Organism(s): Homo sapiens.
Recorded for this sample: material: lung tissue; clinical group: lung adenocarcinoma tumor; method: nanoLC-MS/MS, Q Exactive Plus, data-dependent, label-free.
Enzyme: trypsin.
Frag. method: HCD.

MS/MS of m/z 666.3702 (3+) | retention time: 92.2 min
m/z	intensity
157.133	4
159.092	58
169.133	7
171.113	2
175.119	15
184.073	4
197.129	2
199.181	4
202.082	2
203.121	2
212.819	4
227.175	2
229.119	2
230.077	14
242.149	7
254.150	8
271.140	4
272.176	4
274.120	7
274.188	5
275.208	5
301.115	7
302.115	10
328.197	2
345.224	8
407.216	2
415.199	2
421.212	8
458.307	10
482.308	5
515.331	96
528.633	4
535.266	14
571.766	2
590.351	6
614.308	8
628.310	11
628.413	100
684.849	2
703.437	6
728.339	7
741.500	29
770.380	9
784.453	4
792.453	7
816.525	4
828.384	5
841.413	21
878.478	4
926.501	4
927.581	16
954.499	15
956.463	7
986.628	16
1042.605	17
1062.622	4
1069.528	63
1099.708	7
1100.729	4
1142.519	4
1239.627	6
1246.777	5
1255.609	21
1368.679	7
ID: IQDRQEAIDWLLGLAVR isolated at M+1
Probability: 0.90
Mods: none
Formula: C89H146N26O26
Backbone bonds with an ion: 12 of 16
From protein: RNA transcription, translation and transport factor protein (RTRAF, Q9Y224)
Position in protein: 73-89
Neutral mass: 1996.089 Da (M+1 peak)
Fragment ions: 175.119 (y1 +R), 274.188 (y2 +V), 345.224 (y3 +A), 458.307 (y4 +L), 515.331 (y5 +G), 628.413 (y6 +L), 741.500 (y7 +L), 927.581 (y8 +W), 1042.605 (y9 +D), 242.149 (b2 +IQ), 770.380 (b6), 841.413 (b7 +A), 421.212 (b7^2), 954.499 (b8 +I), 1069.528 (b9 +D), 535.266 (b9^2), 1255.609 (b10 +W), 628.310 (b10^2), 1368.679 (b11 +L), 684.849 (b11^2), 328.197 (y3-17), 926.501 (a8), 171.113 (int LG), 199.181 (int LL-28), 227.175 (int LL), 229.119 (int ID), 274.120 (int DW-28), 302.115 (int DW), 415.199 (int IDW), 159.092 (imm. W)